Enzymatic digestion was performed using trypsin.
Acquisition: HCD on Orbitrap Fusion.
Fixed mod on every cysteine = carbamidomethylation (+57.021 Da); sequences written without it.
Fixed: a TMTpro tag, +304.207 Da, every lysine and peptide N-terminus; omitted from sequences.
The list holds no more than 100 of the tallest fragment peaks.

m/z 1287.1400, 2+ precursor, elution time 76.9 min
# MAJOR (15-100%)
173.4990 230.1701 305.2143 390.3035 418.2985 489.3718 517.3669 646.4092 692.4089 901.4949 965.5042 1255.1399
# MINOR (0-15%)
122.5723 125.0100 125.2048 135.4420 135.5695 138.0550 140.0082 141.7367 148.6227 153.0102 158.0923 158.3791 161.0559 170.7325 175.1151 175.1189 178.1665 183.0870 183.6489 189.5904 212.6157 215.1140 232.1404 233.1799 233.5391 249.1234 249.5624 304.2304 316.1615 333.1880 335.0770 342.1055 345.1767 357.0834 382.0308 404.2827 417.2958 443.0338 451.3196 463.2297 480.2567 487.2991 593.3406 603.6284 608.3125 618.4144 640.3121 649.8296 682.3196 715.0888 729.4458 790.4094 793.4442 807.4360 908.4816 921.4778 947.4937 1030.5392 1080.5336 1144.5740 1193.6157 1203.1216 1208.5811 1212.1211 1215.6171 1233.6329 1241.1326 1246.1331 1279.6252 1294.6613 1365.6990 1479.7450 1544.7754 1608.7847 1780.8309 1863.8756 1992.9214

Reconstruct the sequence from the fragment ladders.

The precursor is at m/z 1287.1400, its charge is 2+, and its neutral mass is 2572.265 Da.

Reading from the C-terminal end, the y series starts at water plus a proton (19.018):
y1 175.1189: +156.1011 = R
y2 232.1404: +57.0215 = G
y3 333.1880: +101.0476 = T
y4 480.2567: +147.0687 = F
y5 593.3406: +113.0839 = L/I
y6 692.4089: +99.0683 = V
y7 807.4360: +115.0271 = D
y8 908.4816: +101.0456 = T
y10 1080.5336: +172.0520 = a mass that would fit D + G
y11 1193.6157: +113.0821 = L/I
y12 1294.6613: +101.0456 = T
y13 1365.6990: +71.0377 = A
y14 1479.7450: +114.0460 = N
y? 1780.8309: +301.0859 = a stretch of undetermined residues
Delta mass, final y ion to intact peptide (MH+): 792.44 = a stretch of undetermined residues

From a start of one proton (1.007), the b ions read from the N-terminal end:
b1 418.2985: +417.2912 = L/I with the terminal +304.21
b2 517.3669: +99.0684 = V
b3 646.4092: +129.0423 = E
b4 793.4442: +147.0350 = M(+15.99)
b? 1208.5811: +415.1369 = a stretch of undetermined residues
b? 1279.6252: +71.0441 = A
b? 1608.7847: +329.1595 = a stretch of undetermined residues

The complement of y 1080.5336 lies 115.04 from b 1608.7847: D
The complement of y 908.4816 lies 57.01 from b 1608.7847: G

These singly charged ions give only part of the sequence: LVEM[Oxidation][301.0859]NATLDGTDVLFTGR. L is written for L/I.

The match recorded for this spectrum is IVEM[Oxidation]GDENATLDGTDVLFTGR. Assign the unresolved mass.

301.0859: GDE, 301.091 by calculation
Whole peptide: calculated 2572.265 Da, measured 2572.265.

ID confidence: 0.99
Ion assignments: y1 175.1189, y2 232.1404, y3 333.1880, y4 480.2567, y5 593.3406, y6 692.4089, y7 807.4360, y8 908.4816, y10 1080.5336, y11 1193.6157, y12 1294.6613, y13 1365.6990, y14 1479.7450, y17 1780.8309, b1 418.2985, b2 517.3669, b3 646.4092, b4 793.4442, b8 1208.5811, b9 1279.6252, b12 1608.7847, y1-17 158.0923, y2-17 215.1140, y3-17 316.1615, y4-17 463.2297, y7-17 790.4094, y19-64 1992.9214, b4-64 729.4458, b6-64 901.4949, b7-64 1030.5392, b8-64 1144.5740, b9-64 1215.6171, b12-64 1544.7754, b15-18 1863.8756, a1 390.3035, a2 489.3718, a3 618.4144, p-64^2 1255.1399, internal FT 249.1234, cleaved tag 305.2143